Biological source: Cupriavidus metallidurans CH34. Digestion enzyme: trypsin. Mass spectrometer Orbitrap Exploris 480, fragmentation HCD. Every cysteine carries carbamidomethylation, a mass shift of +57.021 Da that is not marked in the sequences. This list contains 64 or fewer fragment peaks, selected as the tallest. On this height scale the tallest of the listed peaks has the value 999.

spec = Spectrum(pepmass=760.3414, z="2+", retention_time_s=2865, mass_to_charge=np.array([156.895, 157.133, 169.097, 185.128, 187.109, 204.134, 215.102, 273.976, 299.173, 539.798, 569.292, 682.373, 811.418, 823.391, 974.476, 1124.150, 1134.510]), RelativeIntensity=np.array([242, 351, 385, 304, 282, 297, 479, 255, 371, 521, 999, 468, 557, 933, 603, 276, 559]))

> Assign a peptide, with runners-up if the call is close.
{"VDGNCYEIYGTTK": "99%"}

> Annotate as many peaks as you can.
187.11 a2+
215.10 b2+
569.29 y5+
682.37 y6+
811.42 y7+
974.48 y8+
1134.51 y9+